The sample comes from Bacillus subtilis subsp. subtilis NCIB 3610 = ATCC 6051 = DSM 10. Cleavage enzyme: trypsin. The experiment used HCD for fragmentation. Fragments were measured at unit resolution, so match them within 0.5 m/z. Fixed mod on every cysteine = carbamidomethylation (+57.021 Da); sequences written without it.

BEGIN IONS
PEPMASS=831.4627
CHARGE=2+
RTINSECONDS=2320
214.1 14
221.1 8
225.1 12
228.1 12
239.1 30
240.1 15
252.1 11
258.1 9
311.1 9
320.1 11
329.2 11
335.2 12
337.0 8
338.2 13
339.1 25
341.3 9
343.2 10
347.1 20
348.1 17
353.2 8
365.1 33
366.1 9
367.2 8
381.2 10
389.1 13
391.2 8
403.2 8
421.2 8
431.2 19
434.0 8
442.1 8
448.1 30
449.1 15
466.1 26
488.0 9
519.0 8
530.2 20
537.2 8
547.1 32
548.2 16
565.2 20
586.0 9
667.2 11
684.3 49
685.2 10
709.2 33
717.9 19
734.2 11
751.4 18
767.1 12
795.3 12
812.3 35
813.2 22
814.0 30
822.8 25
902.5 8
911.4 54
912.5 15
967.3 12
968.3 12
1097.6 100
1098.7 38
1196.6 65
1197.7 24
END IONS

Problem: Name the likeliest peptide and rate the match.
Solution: LNHTVWVQPVVVDR
How sure: confident

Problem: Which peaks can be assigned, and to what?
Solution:
* 228.1 = b2
* 337.0 = a3
* 347.1 = b3-H2O
* 365.1 = b3
* 366.1 = b3 M+1
* 389.1 = y3
* 448.1 = b4-H2O
* 466.1 = b4
* 488.0 = y4
* 537.2 = a5
* 547.1 = b5-H2O
* 565.2 = b5
* 684.3 = y6
* 685.2 = y6 M+1
* 717.9 = y12++
* 734.2 = b6-NH3
* 751.4 = b6
* 795.3 = y7-NH3
* 812.3 = y7
* 813.2 = y7 M+1
* 911.4 = y8
* 912.5 = y8 M+1
* 1097.6 = y9
* 1098.7 = y9 M+1
* 1196.6 = y10
* 1197.7 = y10 M+1

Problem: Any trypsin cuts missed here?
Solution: None.

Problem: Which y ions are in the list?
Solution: y3, y4, y6, y7, y8, y9, y10 and y12.